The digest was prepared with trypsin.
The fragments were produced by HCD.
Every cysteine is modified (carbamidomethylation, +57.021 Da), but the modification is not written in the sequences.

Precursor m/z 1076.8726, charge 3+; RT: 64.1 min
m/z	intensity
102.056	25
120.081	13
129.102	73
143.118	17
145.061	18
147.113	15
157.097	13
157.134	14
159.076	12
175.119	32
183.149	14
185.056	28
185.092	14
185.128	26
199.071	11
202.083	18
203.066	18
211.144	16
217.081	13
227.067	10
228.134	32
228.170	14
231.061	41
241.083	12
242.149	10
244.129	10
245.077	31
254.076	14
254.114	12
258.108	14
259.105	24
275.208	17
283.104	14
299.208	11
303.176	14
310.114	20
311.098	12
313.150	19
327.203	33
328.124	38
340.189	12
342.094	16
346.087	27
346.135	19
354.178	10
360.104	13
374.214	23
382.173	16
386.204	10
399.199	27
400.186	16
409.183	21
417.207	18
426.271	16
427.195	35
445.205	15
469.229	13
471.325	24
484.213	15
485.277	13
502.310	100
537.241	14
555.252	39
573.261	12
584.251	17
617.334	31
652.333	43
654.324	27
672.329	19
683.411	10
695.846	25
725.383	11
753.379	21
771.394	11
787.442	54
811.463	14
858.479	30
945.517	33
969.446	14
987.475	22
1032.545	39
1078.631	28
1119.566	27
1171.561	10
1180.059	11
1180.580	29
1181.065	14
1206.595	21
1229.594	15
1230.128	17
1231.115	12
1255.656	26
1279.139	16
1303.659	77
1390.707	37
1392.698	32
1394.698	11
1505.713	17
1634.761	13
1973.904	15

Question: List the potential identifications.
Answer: {"SGGGSVGAVVVKQEPLEEDSPSSSSAGLDKAQR": 0.99}

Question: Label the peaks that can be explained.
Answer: 502.310 y4, 1303.659 y13, 129.102 internal VG-CO, 787.442 y7, 652.333 y13^2, 555.252 b8-H2O, 1032.545 y10, 328.124 b5-H2O, 1390.707 y14, 427.195 b6-H2O, 327.203 internal VGAV, 945.517 y9, 1392.698 y27^2, 175.119 y1, 228.134 internal VGA, 245.077 internal ED, 617.334 y5, 858.479 y8, 185.056 internal DS-H2O, 654.324 b9-H2O, 1119.566 y11, 1255.656 b14, 695.846 y14^2, 102.056 imm E, 259.105 b4, 374.214 y3, 987.475 y19^2, 1206.595 y12, 753.379 b10-H2O, 346.135 b5, 672.329 b9, 203.066 internal DS, 417.207 a6, 202.083 b3, 145.061 b2, 1505.713 y15, 211.144 internal PL, 1279.139 y24^2, 484.213 b7-H2O, 445.205 b6, 1973.904 y19, 1229.594 y23^2, 258.108 internal QE, 183.149 internal PL-CO, 228.170 internal VK, 185.092 internal SP, 303.176 y2, 157.097 internal VG, 217.081 internal ED-CO, 1634.761 y16, 485.277 y4-NH3, 469.229 internal EPLE, 573.261 b8, 340.189 internal EPL, 159.076 internal SA, 771.394 b10, 1180.059 y22^2, 1171.561 y22-NH3^2, 386.204 internal KQE, 227.067 internal ED-H2O, 242.149 internal AGL, 244.129 internal DK

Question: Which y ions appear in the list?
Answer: y1, y2, y3, y4, y5, y7, y8, y9, y10, y11, y12, y13, y14, y15, y16, y19, y22, y23, y24 and y27.

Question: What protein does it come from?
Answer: Fos-related antigen 2 (FOSL2, P15408), residues 211 to 243.

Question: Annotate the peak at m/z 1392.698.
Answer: The m/z 1392.698 peak is y27^2, meaning the last 27 residues (GAVVVKQEPLEEDSPSSSSAGLDKAQR), charge 2+.

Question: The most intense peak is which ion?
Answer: m/z 502.310 = y4; the last 4 residues (KAQR), charge 1+.